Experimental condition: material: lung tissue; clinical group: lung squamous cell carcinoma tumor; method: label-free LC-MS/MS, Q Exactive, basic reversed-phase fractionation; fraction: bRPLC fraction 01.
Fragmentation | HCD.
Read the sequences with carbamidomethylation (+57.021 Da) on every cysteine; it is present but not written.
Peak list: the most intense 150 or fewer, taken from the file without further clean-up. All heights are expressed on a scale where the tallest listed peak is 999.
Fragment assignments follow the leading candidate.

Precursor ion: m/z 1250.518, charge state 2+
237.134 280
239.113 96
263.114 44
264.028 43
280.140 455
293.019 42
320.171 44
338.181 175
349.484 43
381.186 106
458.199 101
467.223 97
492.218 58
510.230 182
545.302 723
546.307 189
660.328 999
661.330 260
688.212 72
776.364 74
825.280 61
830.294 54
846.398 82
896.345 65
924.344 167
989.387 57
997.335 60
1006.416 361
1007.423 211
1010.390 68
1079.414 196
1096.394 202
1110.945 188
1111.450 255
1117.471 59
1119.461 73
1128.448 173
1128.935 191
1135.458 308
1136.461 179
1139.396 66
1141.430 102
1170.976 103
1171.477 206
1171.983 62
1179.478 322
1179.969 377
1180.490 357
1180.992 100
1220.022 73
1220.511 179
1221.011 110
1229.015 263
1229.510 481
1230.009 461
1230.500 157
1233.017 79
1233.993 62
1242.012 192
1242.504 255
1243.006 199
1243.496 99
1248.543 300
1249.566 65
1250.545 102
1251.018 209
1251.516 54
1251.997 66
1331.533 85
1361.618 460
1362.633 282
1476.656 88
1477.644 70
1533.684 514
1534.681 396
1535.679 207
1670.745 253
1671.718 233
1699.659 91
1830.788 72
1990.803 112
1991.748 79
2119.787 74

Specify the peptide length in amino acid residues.
It contains 21 residues.

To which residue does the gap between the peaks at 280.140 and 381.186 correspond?
The step is 101.046; threonine (T) has residue mass 101.048 and matches it.

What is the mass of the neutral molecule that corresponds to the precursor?
Neutral mass: 2499.021 Da; formula: (m/z − 1.00728) × 2.

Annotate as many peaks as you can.
545.302 y5; 660.328 y6 +D; 846.398 y8 +AD; 1006.416 y9 +C; 1135.458 y10 +E; 1248.543 y11 +L; 1361.618 y12 +L; 1476.656 y13 +D; 1533.684 y14 +G; 1670.745 y15 +H; 1830.788 y16 +C; 1990.803 y17 +C; 1110.945 y19²⁺ +TE; 1179.478 y20²⁺ +H; 280.140 b2 +[Carbamyl]-VH; 381.186 b3 +T; 510.230 b4 +E; 830.294 b6 +CC; 1139.396 b9 +HGD; 989.387 y9-NH3; 1117.471 y10-H2O; 1170.976 y20-NH3²⁺; 492.218 b4-H2O; 1242.012 prec-NH3²⁺; 239.113 internal HT; 458.199 internal ADDR; 546.307 y5 isotope; 661.330 y6 isotope; 1007.423 y9 isotope; 1111.450 y19²⁺ isotope; 1136.461 y10 isotope; 1171.477 y20-NH3²⁺ isotope; 1171.983 y20-NH3²⁺ 2nd isotope; 1242.504 prec-NH3²⁺ isotope; 1243.006 prec-NH3²⁺ 2nd isotope; 1362.633 y12 isotope; 1534.681 y14 isotope; 1535.679 y14 2nd isotope

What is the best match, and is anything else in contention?
1) [Carbamyl]-VHTECCHGDLLECADDRADLA (99%)

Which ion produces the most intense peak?
Peak at m/z 660.328, assigned y6: the last 6 residues (DRADLA), charge 1+.